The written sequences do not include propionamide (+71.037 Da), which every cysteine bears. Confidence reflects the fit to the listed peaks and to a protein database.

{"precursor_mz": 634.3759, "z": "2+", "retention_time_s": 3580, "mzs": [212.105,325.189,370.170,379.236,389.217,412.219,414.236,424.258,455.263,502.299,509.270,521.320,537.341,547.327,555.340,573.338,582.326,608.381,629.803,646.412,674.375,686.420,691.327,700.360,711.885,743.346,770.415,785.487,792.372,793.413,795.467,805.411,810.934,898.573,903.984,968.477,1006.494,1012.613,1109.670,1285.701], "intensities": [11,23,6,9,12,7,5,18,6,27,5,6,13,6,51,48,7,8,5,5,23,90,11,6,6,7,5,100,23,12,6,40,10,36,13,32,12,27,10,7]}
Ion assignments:
y(4) 389.217
y(5) 502.299
y(6) 573.338
y(7) 686.420
y(8) 785.487
y(9) 898.573
y(10) 1012.613
y(11) 1109.670
y(11) 2+ 555.340
b(4) 370.170
b(6) 582.326
PN internal 212.105
PNI internal 325.189
SPNI internal 412.219
PNIV internal 424.258
PNIVI internal 537.341
PNIVIA internal 608.381
Plausible peptides:
1) ASPNIVIALAGNK (confidence 99%)
Modifications: none
Elemental formula: C56H98N16O17
Monoisotopic mass: 1266.7296 Da
Mass error: +6.0 ppm
Matched intensity: 66%
Bond coverage: 8 of 12
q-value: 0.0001
Organism: Homo sapiens
Specificity: one end was not made by the enzyme
Residues the ladder does not order: A1-S2, A10-K13

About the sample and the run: Biological source: Homo sapiens. Recorded for this sample: material: cerebral cortex; clinical group: Alzheimer disease; extract: sarkosyl-insoluble fraction. The protease here was trypsin. Run on timsTOF Pro.